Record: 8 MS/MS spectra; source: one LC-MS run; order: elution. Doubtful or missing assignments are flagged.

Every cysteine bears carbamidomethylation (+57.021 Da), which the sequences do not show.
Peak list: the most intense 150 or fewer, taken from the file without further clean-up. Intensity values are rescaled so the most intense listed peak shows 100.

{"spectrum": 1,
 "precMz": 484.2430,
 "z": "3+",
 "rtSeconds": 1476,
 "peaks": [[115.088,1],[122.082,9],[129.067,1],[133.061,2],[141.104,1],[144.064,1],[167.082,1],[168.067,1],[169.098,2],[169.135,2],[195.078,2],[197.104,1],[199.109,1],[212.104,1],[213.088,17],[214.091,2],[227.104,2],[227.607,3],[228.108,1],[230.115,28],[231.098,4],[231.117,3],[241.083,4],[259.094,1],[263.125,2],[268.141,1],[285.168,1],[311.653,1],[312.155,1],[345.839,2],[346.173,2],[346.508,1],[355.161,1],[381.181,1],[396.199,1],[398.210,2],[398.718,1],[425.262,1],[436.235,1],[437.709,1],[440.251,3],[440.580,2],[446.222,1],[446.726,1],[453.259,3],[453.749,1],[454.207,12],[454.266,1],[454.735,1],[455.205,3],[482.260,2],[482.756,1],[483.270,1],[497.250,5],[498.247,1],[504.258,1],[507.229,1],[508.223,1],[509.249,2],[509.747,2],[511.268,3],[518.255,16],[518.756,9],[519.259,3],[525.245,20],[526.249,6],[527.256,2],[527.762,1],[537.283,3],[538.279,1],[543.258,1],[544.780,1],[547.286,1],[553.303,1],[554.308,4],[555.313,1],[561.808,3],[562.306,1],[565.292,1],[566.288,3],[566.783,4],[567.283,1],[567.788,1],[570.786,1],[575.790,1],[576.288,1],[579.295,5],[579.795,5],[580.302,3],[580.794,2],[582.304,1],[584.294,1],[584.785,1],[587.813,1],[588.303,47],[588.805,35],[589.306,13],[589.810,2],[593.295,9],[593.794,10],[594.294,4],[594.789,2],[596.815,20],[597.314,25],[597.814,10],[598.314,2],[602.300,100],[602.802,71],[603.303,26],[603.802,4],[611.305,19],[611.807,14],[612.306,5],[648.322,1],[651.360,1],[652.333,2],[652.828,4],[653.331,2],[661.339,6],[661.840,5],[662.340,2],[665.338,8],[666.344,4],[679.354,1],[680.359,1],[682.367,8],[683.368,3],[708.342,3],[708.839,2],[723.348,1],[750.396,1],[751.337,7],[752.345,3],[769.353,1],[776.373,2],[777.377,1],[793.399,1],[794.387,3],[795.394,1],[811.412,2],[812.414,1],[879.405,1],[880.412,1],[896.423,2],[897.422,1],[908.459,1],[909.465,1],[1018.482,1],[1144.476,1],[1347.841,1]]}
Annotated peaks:
- 133.061: y(1)
- 141.104: int AP-CO
- 169.098: int AP
- 199.109: int PE-CO
- 212.104: y(2)-H2O
- 213.088: y(2)-NH3
- 214.091: y(2)-NH3 isotope
- 227.104: int PE
- 227.607: b(4)-H2O^2+
- 228.108: b(4)-H2O^2+ isotope
- 230.115: y(2)
- 231.098: a(2)
- 231.117: y(2) isotope
- 241.083: b(2)-H2O
- 259.094: b(2)
- 263.125: b(5)-H2O^2+
- 285.168: int QR
- 311.653: b(6)-H2O^2+
- 312.155: b(6)-H2O^2+ isotope
- 355.161: int PEQ
- 381.181: y(4)-NH3
- 398.210: y(4)
- 446.222: y(8)-NH3^2+
- 446.726: y(8)-NH3^2+ isotope
- 453.259: int QRPA
- 454.207: b(4)-H2O
- 454.266: int QRPA isotope
- 454.735: y(8)^2+
- 511.268: int PEQR
- 518.255: b(9)-H2O^2+
- 518.756: b(9)-H2O^2+ isotope
- 519.259: b(9)-H2O^2+ 2nd isotope
- 525.245: b(5)-H2O
- 526.249: b(5)-H2O isotope
- 527.256: b(5)-H2O 2nd isotope
- 537.283: y(5)-NH3
- 543.258: b(5)
- 554.308: y(5)
- 555.313: y(5) isotope
- 566.783: b(10)-H2O^2+
- 567.283: b(10)-H2O^2+ isotope
- 567.788: b(10)-H2O^2+ 2nd isotope
- 575.790: b(10)^2+
- 576.288: b(10)^2+ isotope
- 587.813: y(11)-H2O^2+
- 588.303: y(11)-NH3^2+
- 588.805: y(11)-NH3^2+ isotope
- 589.306: y(11)-NH3^2+ 2nd isotope
- 589.810: y(11)-NH3^2+ 3rd isotope
- 596.815: y(11)^2+
- 597.314: y(11)^2+ isotope
- 597.814: y(11)^2+ 2nd isotope
- 598.314: y(11)^2+ 3rd isotope
- 602.300: b(11)-H2O^2+
- 602.802: b(11)-H2O^2+ isotope
- 603.303: b(11)-H2O^2+ 2nd isotope
- 603.802: b(11)-H2O^2+ 3rd isotope
- 611.305: b(11)^2+
- 611.807: b(11)^2+ isotope
- 612.306: b(11)^2+ 2nd isotope
- 652.333: y(12)-H2O^2+
- 652.828: y(12)-NH3^2+
- 653.331: y(12)-NH3^2+ isotope
- 661.339: y(12)^2+
- 661.840: y(12)^2+ isotope
- 662.340: y(12)^2+ 2nd isotope
- 665.338: y(6)-NH3
- 666.344: y(6)-NH3 isotope
- 679.354: int PEQRPA
- 680.359: int PEQRPA isotope
- 682.367: y(6)
- 683.368: y(6) isotope
- 751.337: b(7)-H2O
- 752.345: b(7)-H2O isotope
- 769.353: b(7)
- 793.399: y(7)-H2O
- 794.387: y(7)-NH3
- 795.394: y(7)-NH3 isotope
- 811.412: y(7)
- 812.414: y(7) isotope
- 879.405: b(8)-H2O
- 880.412: b(8)-H2O isotope
- 908.459: y(8)
- 909.465: y(8) isotope
Peptide matches: {"EEGRAPEQRPAPN": "very high"}
PTMs: none
Elemental formula: C59H95N21O22
Precursor error: +7.7 ppm
Matched intensity: 84%
Taxon: Homo sapiens
Precursor neutral mass: 1449.707 Da

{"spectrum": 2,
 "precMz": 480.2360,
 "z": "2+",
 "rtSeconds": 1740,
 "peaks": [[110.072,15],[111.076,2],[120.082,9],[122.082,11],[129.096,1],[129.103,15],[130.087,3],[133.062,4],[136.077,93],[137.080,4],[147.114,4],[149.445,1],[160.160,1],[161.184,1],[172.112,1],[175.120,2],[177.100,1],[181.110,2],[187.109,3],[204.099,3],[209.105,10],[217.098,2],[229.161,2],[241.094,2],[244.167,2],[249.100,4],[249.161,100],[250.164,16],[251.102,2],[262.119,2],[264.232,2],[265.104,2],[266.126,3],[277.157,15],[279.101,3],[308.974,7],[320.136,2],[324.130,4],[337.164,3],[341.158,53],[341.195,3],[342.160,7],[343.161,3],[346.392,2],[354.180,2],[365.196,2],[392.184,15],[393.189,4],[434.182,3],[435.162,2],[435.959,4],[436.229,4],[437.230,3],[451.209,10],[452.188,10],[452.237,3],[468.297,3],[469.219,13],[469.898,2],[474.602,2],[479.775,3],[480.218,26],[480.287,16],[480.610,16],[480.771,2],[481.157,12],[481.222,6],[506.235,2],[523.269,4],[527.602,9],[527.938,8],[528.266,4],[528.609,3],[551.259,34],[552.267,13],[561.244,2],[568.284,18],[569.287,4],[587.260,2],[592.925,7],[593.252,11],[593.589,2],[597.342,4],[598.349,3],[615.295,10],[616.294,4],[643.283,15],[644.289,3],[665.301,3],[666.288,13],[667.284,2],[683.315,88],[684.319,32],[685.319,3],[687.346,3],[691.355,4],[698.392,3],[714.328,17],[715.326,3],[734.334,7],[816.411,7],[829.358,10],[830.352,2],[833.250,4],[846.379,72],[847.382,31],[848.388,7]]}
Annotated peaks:
- 110.072: H immonium
- 111.076: H immonium isotope
- 133.062: y(1)
- 136.077: Y immonium
- 137.080: Y immonium isotope
- 181.110: int HA-CO
- 204.099: y(2)
- 209.105: int HA
- 249.161: a(2)
- 250.164: a(2) isotope
- 251.102: int YD-CO
- 266.126: int QH
- 277.157: b(2)
- 279.101: int YD
- 324.130: y(3)-NH3
- 337.164: int QHA
- 341.158: y(3)
- 342.160: y(3) isotope
- 343.161: int DVQ
- 365.196: int VQH
- 392.184: b(3)
- 393.189: b(3) isotope
- 451.209: y(4)-H2O
- 452.188: y(4)-NH3
- 469.219: y(4)
- 551.259: y(5)-NH3
- 552.267: y(5)-NH3 isotope
- 568.284: y(5)
- 569.287: y(5) isotope
- 665.301: y(6)-H2O
- 666.288: y(6)-NH3
- 683.315: y(6)
- 684.319: y(6) isotope
- 685.319: y(6) 2nd isotope
- 829.358: y(7)-NH3
- 846.379: y(7)
- 847.382: y(7) isotope
- 848.388: y(7) 2nd isotope
Peptide matches: {"IYDVQHAN": "very high"}
PTMs: none
Elemental formula: C42H62N12O14
Precursor error: +6.9 ppm
Matched intensity: 68%
Taxon: Homo sapiens
Precursor neutral mass: 958.457 Da

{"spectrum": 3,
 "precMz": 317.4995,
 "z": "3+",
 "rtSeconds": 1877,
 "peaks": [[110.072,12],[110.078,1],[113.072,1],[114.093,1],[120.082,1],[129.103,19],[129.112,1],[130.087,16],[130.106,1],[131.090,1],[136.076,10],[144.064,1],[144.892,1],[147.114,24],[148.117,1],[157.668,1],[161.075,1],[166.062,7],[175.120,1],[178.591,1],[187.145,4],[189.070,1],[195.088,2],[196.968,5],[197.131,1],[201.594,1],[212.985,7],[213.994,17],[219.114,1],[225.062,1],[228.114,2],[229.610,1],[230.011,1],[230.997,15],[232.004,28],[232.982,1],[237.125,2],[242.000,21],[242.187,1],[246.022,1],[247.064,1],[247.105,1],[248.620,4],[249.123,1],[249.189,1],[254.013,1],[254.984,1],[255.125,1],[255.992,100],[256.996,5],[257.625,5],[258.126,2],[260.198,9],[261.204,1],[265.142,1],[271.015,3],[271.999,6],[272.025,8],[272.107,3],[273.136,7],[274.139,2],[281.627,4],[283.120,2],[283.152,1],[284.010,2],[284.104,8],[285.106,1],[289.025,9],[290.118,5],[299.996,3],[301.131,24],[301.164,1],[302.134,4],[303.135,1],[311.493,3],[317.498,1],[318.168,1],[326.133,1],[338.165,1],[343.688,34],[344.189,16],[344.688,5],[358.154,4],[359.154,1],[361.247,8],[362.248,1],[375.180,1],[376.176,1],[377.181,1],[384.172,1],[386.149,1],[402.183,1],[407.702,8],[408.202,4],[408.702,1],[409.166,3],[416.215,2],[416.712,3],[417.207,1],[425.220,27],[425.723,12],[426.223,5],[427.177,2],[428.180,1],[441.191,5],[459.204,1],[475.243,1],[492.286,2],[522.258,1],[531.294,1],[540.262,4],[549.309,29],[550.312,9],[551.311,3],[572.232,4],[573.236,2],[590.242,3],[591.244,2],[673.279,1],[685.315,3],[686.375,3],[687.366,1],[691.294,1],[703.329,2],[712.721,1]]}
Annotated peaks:
- 110.072: H immonium
- 129.103: y(1)-H2O
- 130.087: y(1)-NH3
- 130.106: y(1)-H2O isotope
- 131.090: y(1)-NH3 isotope
- 136.076: Y immonium
- 147.114: y(1)
- 148.117: y(1) isotope
- 201.594: b(3)^2+
- 237.125: a(2)
- 242.187: y(2)-H2O
- 260.198: y(2)
- 261.204: y(2) isotope
- 272.107: int GMT-H2O
- 290.118: int GMT
- 311.493: parent-H2O^3+
- 317.498: parent^3+
- 343.688: y(6)^2+
- 344.189: y(6)^2+ isotope
- 344.688: y(6)^2+ 2nd isotope
- 358.154: int YHG
- 359.154: int YHG isotope
- 361.247: y(3)
- 362.248: y(3) isotope
- 384.172: b(3)-H2O
- 402.183: b(3)
- 416.215: y(7)-H2O^2+
- 425.220: y(7)^2+
- 425.723: y(7)^2+ isotope
- 426.223: y(7)^2+ 2nd isotope
- 427.177: int HGMT
- 428.180: int HGMT isotope
- 441.191: b(4)-H2O
- 459.204: b(4)
- 492.286: y(4)
- 531.294: y(5)-H2O
- 549.309: y(5)
- 550.312: y(5) isotope
- 551.311: y(5) 2nd isotope
- 572.232: b(5)-H2O
- 573.236: b(5)-H2O isotope
- 590.242: b(5)
- 591.244: b(5) isotope
- 673.279: b(6)-H2O
- 686.375: y(6)
- 691.294: b(6)
Peptide matches: {"TYHGMTLK": "very high"}
PTMs: none
Elemental formula: C42H67N11O12S
Precursor error: +7.9 ppm
Matched intensity: 44%
Taxon: Homo sapiens
Precursor neutral mass: 949.477 Da

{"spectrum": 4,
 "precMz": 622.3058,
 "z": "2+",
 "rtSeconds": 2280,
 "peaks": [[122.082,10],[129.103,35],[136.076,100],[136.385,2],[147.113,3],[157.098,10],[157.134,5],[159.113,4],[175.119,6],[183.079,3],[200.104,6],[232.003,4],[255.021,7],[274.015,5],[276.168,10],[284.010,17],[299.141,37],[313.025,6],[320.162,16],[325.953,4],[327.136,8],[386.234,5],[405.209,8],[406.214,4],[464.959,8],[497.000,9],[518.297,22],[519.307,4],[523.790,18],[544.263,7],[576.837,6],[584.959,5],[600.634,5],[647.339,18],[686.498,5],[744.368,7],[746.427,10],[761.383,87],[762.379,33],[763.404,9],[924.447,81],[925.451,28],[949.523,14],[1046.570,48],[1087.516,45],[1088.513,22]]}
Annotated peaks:
- 129.103: a(2)
- 136.076: Y immonium
- 157.098: b(2)
- 175.119: y(1)
- 276.168: y(2)
- 299.141: int YY-CO
- 320.162: b(3)
- 327.136: int YY
- 405.209: y(3)
- 406.214: y(3) isotope
- 518.297: y(4)
- 544.263: y(8)^2+
- 647.339: y(5)
- 761.383: y(6)
- 924.447: y(7)
- 925.451: y(7) isotope
- 1087.516: y(8)
- 1088.513: y(8) isotope
Peptide matches: {"GVYYNELETR": "very high"}
PTMs: none
Elemental formula: C55H82N14O19
Precursor error: +7.2 ppm
Matched intensity: 68%
Taxon: Homo sapiens
Precursor neutral mass: 1242.597 Da

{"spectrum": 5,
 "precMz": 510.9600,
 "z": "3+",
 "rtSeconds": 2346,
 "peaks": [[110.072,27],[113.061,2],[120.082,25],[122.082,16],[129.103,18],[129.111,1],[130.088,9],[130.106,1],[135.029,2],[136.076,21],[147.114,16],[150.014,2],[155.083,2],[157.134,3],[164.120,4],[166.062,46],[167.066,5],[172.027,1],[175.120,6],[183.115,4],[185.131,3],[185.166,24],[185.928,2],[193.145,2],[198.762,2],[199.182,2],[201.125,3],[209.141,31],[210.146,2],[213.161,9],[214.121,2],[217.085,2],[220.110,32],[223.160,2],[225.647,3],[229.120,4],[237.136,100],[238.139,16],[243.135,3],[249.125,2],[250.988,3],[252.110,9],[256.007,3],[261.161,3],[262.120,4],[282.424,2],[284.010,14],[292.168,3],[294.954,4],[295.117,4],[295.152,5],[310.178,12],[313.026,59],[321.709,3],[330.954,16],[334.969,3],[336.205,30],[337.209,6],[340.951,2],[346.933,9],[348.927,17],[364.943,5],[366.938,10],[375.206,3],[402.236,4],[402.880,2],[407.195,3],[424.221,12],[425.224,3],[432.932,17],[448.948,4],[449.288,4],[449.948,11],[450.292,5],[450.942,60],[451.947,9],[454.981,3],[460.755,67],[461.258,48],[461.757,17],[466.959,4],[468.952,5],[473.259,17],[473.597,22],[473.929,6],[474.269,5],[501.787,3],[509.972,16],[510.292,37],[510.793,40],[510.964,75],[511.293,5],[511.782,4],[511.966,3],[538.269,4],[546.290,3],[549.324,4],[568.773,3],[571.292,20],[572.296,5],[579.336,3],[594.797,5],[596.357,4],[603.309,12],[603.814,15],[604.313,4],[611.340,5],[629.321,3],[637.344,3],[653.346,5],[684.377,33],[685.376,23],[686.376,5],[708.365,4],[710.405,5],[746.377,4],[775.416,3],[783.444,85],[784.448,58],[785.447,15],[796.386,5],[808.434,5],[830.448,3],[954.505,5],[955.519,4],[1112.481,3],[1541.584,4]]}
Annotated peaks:
- 110.072: H immonium
- 120.082: F immonium
- 129.103: y(1)-H2O
- 130.088: y(1)-NH3
- 130.106: y(1)-H2O isotope
- 136.076: Y immonium
- 147.114: y(1)
- 155.083: b(2)
- 292.168: y(2)-H2O
- 310.178: y(2)
- 336.205: int VHV
- 337.209: int VHV isotope
- 375.206: int IFN
- 407.195: y(3)-NH3
- 424.221: y(3)
- 425.224: y(3) isotope
- 449.288: int VHVI
- 460.755: y(7)^2+
- 461.258: y(7)^2+ isotope
- 461.757: y(7)^2+ 2nd isotope
- 510.964: parent^3+
- 538.269: int IFNY
- 571.292: y(4)
- 572.296: y(4) isotope
- 684.377: y(5)
- 685.376: y(5) isotope
- 686.376: y(5) 2nd isotope
- 783.444: y(6)
- 784.448: y(6) isotope
- 785.447: y(6) 2nd isotope
Peptide matches: {"PGTKKVHVIFNYK": "high"}
PTMs: none
Elemental formula: C73H115N19O17
Precursor error: -8.9 ppm
Matched intensity: 42%
Taxon: Homo sapiens
Precursor neutral mass: 1529.858 Da

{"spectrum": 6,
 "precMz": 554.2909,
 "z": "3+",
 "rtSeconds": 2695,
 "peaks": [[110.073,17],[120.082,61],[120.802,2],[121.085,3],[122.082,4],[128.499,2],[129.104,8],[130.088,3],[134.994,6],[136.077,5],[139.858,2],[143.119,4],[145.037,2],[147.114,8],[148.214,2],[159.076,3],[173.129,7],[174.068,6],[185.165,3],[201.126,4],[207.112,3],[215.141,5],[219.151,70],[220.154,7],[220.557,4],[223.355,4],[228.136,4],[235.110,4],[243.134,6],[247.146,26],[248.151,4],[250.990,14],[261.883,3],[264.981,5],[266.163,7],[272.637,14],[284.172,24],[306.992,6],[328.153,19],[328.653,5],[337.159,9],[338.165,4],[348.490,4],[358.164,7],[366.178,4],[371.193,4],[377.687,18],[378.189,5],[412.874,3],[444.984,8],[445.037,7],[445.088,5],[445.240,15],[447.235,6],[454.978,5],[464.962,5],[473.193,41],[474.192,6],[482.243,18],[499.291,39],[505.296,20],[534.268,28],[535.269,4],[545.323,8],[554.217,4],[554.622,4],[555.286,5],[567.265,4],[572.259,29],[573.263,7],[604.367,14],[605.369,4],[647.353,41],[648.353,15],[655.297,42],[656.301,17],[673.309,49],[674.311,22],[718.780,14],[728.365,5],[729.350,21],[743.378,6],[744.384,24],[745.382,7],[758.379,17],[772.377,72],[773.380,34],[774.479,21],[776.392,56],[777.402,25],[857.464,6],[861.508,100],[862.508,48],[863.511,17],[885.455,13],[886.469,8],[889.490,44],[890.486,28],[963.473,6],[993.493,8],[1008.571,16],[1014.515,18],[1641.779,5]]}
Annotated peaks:
- 110.073: H immonium
- 129.104: y(1)-H2O
- 130.088: y(1)-NH3
- 136.077: Y immonium
- 147.114: y(1)
- 266.163: y(2)-H2O
- 284.172: y(2)
- 445.240: y(7)^2+
- 447.235: y(3)
- 534.268: y(4)
- 535.269: y(4) isotope
- 647.353: y(5)
- 648.353: y(5) isotope
- 758.379: y(6)-H2O
- 776.392: y(6)
- 777.402: y(6) isotope
- 889.490: y(7)
- 890.486: y(7) isotope
- 1014.515: b(8)
Peptide matches: {"(+43.01)-KWDVTVLELSYHK": "moderate", "K(+43.01)WDVTVLELSYHK": "very low"}
Positional isomers that this scan does not fully resolve.
Taxon: Homo sapiens
Precursor neutral mass: 1659.851 Da

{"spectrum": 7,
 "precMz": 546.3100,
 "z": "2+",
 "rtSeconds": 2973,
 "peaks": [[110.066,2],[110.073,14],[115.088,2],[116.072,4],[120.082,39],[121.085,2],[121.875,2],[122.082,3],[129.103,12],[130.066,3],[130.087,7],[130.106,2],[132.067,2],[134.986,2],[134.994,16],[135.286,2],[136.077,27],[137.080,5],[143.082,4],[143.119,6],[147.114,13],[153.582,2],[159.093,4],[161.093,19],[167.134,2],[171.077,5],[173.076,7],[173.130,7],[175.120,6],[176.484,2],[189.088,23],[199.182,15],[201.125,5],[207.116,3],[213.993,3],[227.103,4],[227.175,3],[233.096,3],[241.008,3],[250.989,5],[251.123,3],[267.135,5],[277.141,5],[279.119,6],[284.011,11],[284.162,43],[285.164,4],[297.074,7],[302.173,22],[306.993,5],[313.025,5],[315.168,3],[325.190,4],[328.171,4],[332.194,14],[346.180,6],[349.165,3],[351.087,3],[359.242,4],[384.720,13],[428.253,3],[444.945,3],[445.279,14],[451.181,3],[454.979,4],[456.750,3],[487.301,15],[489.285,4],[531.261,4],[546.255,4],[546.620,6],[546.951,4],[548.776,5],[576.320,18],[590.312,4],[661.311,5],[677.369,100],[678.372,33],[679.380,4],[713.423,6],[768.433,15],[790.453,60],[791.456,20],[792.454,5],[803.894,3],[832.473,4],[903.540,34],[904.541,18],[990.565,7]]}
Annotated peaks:
- 129.103: y(1)-H2O
- 130.087: y(1)-NH3
- 130.106: y(1)-H2O isotope
- 147.114: y(1)
- 161.093: a(2)
- 171.077: b(2)-H2O
- 189.088: b(2)
- 199.182: int LI-CO
- 201.125: y(2)-NH3
- 227.175: int LI
- 233.096: int TM
- 284.162: b(3)-H2O
- 285.164: b(3)-H2O isotope
- 302.173: b(3)
- 315.168: y(3)-NH3
- 328.171: int ITM-H2O
- 332.194: y(3)
- 346.180: int ITM
- 428.253: y(4)-NH3
- 445.279: y(4)
- 576.320: y(5)
- 677.369: y(6)
- 678.372: y(6) isotope
- 679.380: y(6) 2nd isotope
- 790.453: y(7)
- 791.456: y(7) isotope
- 792.454: y(7) 2nd isotope
- 903.540: y(8)
- 904.541: y(8) isotope
- 990.565: y(9)
Peptide matches: {"TSLITMLNAK": "high"}
PTMs: none
Elemental formula: C47H86N12O15S
Precursor error: -0.2 ppm
Matched intensity: 60%
Taxon: Homo sapiens
Precursor neutral mass: 1090.605 Da

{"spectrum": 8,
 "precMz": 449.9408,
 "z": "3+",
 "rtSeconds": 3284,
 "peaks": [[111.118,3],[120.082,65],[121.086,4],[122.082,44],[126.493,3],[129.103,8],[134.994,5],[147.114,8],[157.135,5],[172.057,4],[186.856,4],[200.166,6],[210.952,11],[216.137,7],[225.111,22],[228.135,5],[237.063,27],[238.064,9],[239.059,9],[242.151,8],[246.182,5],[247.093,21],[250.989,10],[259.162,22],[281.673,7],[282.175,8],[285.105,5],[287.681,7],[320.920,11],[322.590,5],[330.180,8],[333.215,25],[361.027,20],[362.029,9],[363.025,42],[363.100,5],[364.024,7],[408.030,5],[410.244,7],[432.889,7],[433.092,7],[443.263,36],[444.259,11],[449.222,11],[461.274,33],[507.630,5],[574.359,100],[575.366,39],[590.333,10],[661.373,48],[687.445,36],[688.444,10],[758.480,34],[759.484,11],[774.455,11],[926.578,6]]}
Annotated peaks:
- 120.082: F immonium
- 121.086: F immonium isotope
- 129.103: y(1)-H2O
- 147.114: y(1)
- 216.137: b(2)
- 228.135: int NI
- 242.151: int LQ
- 246.182: y(2)
- 287.681: y(5)^2+
- 330.180: b(3)
- 333.215: y(3)
- 443.263: b(4)
- 444.259: parent-NH3^3+
- 461.274: y(4)
- 574.359: y(5)
- 575.366: y(5) isotope
- 590.333: b(5)
- 661.373: b(6)
- 687.445: y(6)
- 688.444: y(6) isotope
- 758.480: y(7)
- 759.484: y(7) isotope
- 774.455: b(7)
Peptide matches: {"SKNIFAILQSVK": "very high"}
PTMs: none
Elemental formula: C62H106N16O17
Precursor error: +6.2 ppm
Matched intensity: 59%
Taxon: Homo sapiens
Precursor neutral mass: 1346.801 Da

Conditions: Species: Homo sapiens. Ion dissociation was performed by HCD.